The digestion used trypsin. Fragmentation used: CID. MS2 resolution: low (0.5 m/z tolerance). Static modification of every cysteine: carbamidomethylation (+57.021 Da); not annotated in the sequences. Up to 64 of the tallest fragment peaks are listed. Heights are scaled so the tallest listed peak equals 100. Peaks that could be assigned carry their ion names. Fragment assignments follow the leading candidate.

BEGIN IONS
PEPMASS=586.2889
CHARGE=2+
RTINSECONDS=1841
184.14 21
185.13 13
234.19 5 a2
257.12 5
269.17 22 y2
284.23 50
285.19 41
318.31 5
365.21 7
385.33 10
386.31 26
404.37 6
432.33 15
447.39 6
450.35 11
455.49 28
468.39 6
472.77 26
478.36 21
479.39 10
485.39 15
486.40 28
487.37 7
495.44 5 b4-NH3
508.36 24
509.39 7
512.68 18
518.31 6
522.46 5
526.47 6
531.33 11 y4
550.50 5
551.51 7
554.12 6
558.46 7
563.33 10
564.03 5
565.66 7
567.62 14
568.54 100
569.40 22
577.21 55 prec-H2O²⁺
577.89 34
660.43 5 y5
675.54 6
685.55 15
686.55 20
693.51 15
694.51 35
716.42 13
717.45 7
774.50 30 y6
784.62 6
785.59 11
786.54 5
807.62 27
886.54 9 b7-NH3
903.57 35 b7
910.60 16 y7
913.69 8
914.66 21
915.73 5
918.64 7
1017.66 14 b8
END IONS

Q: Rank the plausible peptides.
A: FNK(+8.01)NEFDNK(+8.01) [98%]